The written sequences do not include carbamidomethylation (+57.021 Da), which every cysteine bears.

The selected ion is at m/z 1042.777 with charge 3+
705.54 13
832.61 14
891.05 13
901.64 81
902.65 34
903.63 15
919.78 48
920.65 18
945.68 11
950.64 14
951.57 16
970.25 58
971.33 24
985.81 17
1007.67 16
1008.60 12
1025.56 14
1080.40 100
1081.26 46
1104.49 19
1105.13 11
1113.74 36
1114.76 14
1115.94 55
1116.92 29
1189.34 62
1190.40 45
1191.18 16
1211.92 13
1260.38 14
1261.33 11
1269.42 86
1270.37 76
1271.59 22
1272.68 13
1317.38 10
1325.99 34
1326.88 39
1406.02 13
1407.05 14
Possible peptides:
1. GDGSCLCFAGYTGPHCDQELPVCQELR	99%
Elemental formula: C129H196N38O45S4
Calculated mass: 3125.3100 Da
Matched intensity: 58%
Backbone bonds with an ion: 13 of 26
Precursor neutral mass: 3125.309 Da
Order not fixed by the main ion series: G1-D2, G3-S4, P14-L20, P21-V22, C23-R27
Annotated peaks: 705.54 y5; 891.05 y14++; 901.64 y7; 902.65 y7 iso1; 919.78 y15++; 970.25 y16++; 985.81 y25+++; 1025.56 b10; 1080.40 y18++; 1113.74 b20++; 1115.94 y19++; 1189.34 y20++; 1211.92 b22++; 1260.38 y21-H2O++; 1269.42 y21++; 1325.99 y22++; 1406.02 y23++

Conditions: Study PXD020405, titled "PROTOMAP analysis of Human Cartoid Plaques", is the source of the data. The sample derives from Homo sapiens. Proteins were subjected to digestion with trypsin. The fragments were produced by CID. MS2 resolution: low (0.5 m/z tolerance).